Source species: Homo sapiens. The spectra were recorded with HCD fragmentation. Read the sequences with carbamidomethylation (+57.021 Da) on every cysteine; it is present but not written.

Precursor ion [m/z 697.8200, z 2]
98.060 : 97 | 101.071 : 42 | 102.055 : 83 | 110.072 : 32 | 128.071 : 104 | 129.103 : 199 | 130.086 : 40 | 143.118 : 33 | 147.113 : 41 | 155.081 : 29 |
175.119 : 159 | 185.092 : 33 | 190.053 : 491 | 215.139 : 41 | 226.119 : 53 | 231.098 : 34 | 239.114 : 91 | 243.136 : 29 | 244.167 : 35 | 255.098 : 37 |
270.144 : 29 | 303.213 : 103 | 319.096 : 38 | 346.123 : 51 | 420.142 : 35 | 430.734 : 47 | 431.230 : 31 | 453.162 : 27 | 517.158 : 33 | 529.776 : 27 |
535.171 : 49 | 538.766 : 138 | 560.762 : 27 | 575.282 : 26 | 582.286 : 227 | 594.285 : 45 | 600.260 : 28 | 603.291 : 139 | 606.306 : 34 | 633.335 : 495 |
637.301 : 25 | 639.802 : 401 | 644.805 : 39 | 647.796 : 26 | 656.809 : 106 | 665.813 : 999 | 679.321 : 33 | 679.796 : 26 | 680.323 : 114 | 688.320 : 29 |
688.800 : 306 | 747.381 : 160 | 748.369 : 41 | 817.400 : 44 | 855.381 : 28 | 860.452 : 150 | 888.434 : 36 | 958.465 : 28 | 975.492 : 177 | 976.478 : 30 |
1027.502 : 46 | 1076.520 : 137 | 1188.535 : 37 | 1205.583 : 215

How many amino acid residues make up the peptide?
A total of 11 residues.

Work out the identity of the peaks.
{"147.11": "y1", "303.21": "y2", "633.34": "y5", "747.38": "y6", "860.45": "y7", "430.73": "y7 2+", "975.49": "y8", "1076.52": "y9", "538.77": "y9 2+", "1205.58": "y10", "603.29": "y10 2+", "190.05": "b1", "319.10": "b2", "420.14": "b3", "535.17": "b4", "129.10": "y1-H2O", "130.09": "y1-NH3", "958.47": "y8-NH3", "1188.54": "y10-NH3", "594.29": "y10-H2O 2+", "255.10": "b2-CH4SO", "517.16": "b4-H2O", "665.81": "precursor-CH4SO 2+", "688.80": "precursor-H2O 2+", "231.10": "internal ET", "346.12": "internal ETD", "101.07": "Q immonium", "102.06": "E immonium"}

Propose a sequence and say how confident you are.
* (ac)-M(ox)ETDLNSQDRK: 99%

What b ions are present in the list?
b1, b2, b3 and b4.

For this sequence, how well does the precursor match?
The m/z calculates to 697.8145, so the error is +7.9 ppm.